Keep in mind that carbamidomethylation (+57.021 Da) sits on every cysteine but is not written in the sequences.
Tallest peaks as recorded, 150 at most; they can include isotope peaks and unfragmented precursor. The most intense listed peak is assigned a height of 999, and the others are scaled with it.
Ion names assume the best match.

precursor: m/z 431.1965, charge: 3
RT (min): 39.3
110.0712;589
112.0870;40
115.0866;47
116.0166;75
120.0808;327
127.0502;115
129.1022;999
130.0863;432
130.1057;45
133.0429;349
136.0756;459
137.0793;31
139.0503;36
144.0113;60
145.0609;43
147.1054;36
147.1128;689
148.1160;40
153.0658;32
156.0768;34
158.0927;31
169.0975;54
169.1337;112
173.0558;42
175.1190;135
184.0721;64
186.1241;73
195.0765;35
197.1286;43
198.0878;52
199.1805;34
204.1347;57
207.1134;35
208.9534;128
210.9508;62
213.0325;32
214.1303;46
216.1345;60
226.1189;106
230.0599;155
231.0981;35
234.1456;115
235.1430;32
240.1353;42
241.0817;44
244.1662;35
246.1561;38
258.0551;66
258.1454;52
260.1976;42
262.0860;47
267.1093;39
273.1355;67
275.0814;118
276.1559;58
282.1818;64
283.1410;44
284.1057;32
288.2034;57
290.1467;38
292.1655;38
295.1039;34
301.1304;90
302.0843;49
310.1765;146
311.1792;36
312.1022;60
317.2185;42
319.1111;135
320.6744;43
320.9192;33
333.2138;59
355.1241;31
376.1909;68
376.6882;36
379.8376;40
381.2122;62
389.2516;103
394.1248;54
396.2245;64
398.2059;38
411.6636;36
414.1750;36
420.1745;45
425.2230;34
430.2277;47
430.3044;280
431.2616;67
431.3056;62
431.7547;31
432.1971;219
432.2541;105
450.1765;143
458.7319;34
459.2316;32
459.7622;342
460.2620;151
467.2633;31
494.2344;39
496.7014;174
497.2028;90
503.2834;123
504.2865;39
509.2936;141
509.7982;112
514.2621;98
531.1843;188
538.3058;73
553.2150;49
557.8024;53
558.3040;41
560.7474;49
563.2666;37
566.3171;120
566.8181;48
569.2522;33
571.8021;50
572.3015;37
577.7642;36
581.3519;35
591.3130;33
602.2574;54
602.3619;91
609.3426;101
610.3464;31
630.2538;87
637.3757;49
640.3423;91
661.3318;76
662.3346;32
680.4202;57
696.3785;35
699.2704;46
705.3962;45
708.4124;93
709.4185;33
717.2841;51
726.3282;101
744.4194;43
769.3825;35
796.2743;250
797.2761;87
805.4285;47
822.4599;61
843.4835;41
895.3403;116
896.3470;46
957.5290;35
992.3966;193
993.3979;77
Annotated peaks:
y1-H2O 129.1022
y1 147.1128
imm H 110.0712
y1-NH3 130.0863
imm F 120.0808
y4 503.2834
y5 640.3423
y6-H2O++ 376.1909
y2 276.1559
y2-H2O 258.1454
b2-CH4SO 198.0878
b2 262.0860
y1-H2O 13C 130.1057
y5++ 320.6744
y1 13C 148.1160
y4 13C 504.2865
internal EHNL 494.2344
internal FEH 414.1750
y6 769.3825
y7++ 458.7319
y7++ 13C 459.2316
Ranking: {"M(ox)NNFEHNLEK": 0.98}
Molecular formula: C54H82N16O19S
Calculated monoisotopic mass: 1290.5663 Da
Precursor mass error: +1.1 ppm
Measured neutral mass: 1290.568 Da

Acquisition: The enzyme used for digestion was trypsin. Precursors were fragmented using HCD; instrument: Orbitrap Exploris 480.